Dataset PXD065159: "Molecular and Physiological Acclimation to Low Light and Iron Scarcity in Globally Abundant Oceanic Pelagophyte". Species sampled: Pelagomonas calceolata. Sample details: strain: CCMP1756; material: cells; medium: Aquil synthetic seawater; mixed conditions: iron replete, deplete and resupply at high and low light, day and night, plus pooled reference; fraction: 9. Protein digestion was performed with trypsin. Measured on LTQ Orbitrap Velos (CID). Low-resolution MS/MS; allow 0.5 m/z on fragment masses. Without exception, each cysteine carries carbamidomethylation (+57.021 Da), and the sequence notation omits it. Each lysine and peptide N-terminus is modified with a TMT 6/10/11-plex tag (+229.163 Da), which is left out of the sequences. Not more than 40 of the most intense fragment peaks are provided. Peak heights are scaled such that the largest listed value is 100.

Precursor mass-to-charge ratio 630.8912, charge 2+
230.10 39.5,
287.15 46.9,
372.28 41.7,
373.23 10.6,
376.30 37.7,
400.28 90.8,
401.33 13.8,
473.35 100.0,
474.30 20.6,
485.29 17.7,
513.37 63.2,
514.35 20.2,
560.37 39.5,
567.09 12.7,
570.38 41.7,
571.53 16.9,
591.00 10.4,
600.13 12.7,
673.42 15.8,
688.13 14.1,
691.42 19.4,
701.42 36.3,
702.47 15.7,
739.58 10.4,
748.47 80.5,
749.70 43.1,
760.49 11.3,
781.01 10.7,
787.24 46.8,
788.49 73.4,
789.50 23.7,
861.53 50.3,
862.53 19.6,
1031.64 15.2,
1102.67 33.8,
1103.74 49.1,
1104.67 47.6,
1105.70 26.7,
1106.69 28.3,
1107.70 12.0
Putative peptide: GIIGMSPK (99%)
Modified residues: only the fixed ones
Elemental formula: C51[13C]8H103N11[15N]2O14S
Intensity explained: 68%
Protein: Ribosomal protein L30 ferredoxin-like fold domain-containing protein (PCAL00307_LOCUS12608, A0A7S4E8W3)
Location: 87-94
Measured neutral mass: 1259.768 Da
Stretches of unproven order: none
Labelled peaks: y(1) = 376.30 | y(2) = 473.35 | y(3) = 560.37 | y(4) = 691.42 | y(5) = 748.47 | y(6) = 861.53 | b(1) = 287.15 | b(2) = 400.28 | b(3) = 513.37 | b(4) = 570.38 | b(5) = 701.42 | b(6) = 788.49 | a(2) = 372.28 | a(3) = 485.29 | a(6) = 760.49 | y(4)-18 or a(5) = 673.42 | b(2) isotope = 401.33 | y(2) isotope = 474.30 | b(3) isotope = 514.35 | b(4) isotope = 571.53 | b(5) isotope = 702.47 | b(6) isotope = 789.50 | y(6) isotope = 862.53